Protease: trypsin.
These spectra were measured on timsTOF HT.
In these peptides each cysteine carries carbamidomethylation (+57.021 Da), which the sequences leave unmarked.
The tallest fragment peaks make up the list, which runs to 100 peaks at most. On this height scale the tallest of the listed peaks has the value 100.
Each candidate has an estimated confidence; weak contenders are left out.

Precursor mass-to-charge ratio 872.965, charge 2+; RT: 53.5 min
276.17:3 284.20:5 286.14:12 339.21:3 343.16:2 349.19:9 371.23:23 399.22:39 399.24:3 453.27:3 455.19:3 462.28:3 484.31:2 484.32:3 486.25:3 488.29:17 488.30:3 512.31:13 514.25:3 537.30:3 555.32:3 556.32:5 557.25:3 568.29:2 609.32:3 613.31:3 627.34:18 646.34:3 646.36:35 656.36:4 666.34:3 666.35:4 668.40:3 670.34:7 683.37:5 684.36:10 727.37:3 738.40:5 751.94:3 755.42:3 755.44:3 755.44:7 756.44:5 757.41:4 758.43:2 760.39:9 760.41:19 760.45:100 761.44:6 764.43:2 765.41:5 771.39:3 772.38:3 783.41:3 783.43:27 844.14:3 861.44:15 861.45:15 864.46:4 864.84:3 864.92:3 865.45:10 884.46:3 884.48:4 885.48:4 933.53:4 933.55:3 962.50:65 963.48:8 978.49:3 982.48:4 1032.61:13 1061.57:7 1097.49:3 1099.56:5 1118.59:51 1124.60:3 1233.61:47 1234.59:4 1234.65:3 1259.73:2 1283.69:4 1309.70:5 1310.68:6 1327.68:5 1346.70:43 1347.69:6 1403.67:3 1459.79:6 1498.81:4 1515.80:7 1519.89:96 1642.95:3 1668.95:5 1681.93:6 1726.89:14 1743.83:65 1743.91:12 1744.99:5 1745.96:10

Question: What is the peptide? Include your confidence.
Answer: DLGILDGVTTNPSLMAK (very strong)

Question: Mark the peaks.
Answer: int(LGI) (284.20), b3 (286.14), y3 (349.19), a4 (371.23), b4 (399.22), a5 (484.32), b5 (512.31), b6-H2O (609.32), b6 (627.34), y6 (646.36), a7 (656.36), b7-H2O (666.34), b7 (684.36), y7 (760.41), b8-H2O (765.41), b8 (783.43), y8 (861.45), b9 (884.48), b9 M+1 (885.48), y9 (962.50), y10 (1061.57), b11 (1099.56), y11 (1118.59), y12 (1233.61), y13 (1346.70), y14 (1459.79), y15-H2O (1498.81)

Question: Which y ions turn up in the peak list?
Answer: y3, y6, y7, y8, y9, y10, y11, y12, y13 and y14.

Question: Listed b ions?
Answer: b3, b4, b5, b6, b7, b8, b9 and b11.

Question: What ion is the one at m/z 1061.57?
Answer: m/z: 1061.57 | Ion: y10 | Description: the last 10 residues (VTTNPSLMAK), charge 1+